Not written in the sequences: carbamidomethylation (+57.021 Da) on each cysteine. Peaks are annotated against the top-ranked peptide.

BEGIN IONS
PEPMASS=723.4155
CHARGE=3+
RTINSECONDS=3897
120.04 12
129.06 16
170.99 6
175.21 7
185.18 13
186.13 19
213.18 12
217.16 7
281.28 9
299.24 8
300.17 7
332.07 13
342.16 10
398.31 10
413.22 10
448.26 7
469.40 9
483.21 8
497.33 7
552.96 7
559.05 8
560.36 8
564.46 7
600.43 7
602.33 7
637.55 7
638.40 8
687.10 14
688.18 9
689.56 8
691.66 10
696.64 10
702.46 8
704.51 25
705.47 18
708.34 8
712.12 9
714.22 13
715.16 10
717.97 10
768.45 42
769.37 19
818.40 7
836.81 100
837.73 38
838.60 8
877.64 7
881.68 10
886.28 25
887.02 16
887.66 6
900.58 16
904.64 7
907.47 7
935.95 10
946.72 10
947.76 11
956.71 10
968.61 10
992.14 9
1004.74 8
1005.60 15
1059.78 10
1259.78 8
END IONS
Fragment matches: [(175.21, "y1 +R"), (560.36, "y5"), (946.72, "y8 +EEK"), (1059.78, "y9 +L"), (1259.78, "y11 +SL"), (687.10, "y12 2+ +I"), (836.81, "y15 2+ +PSD"), (886.28, "y16 2+ +V"), (935.95, "y17 2+ +V"), (992.14, "y18 2+ +L"), (704.51, "y19 3+ +K"), (186.13, "b2 +GK"), (299.24, "b3 +L"), (398.31, "b4 +V"), (497.33, "b5 +V"), (469.40, "a5"), (768.45, "a8")]
Suggested sequence: GKLVVPSDISLLEEKQTVGR
Confidence: 99%
Explained intensity: 40%
Backbone bonds with an ion: 11 of 19
From protein: Integral membrane protein, DUF56 family protein, putative (TGME49_315930, A0A125YV30)
Protein positions: 2-21
Measured neutral mass: 2167.225 Da
Order taken from the database: P6-D8, S10-L11, E13-K15, Q16-G19

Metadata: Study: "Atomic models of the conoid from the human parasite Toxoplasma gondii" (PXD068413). organism=Toxoplasma gondii. Proteins were subjected to digestion with trypsin. The instrument used was Orbitrap Eclipse. The fragment scans are low resolution (about ±0.5 m/z).